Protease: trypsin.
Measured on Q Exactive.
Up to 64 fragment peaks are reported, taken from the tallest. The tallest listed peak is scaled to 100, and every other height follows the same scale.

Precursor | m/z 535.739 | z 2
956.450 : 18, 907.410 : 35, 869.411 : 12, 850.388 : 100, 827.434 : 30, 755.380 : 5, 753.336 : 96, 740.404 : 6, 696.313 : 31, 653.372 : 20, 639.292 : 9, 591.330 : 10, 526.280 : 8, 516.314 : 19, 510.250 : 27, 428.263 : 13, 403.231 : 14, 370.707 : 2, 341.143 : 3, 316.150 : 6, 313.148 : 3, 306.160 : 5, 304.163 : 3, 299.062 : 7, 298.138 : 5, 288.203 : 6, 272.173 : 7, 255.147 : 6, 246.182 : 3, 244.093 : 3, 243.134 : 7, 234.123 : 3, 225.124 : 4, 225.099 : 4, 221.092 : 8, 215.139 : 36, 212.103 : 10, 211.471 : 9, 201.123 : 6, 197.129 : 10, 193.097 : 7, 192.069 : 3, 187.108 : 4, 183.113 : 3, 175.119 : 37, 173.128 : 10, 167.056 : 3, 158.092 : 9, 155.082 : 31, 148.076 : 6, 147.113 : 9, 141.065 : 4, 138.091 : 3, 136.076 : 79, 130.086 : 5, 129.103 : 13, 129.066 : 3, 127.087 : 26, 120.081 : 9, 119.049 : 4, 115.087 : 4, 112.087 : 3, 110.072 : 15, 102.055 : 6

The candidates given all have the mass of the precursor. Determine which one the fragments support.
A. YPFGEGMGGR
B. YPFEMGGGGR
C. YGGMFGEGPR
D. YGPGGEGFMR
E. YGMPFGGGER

YGPGGEGFMR, labeled D. Series b and y, matched ions: 2 for A, 2 for B, 5 for C, 9 for D and 5 for E.

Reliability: near certain
Fragment ions:
y1: 175.119
y2: 306.160
y4: 510.250
y5: 639.292
y6: 696.313
y7: 753.336
y8: 850.388
y9: 907.410
b2: 221.092
y1-NH3: 158.092
a2: 193.097
int. GP-CO: 127.087
int. GP: 155.082
int. GPG: 212.103
int. GGE: 244.093
int. PGGE: 341.143
immonium E: 102.055
immonium R-NH3: 112.087
immonium F: 120.081
immonium Y: 136.076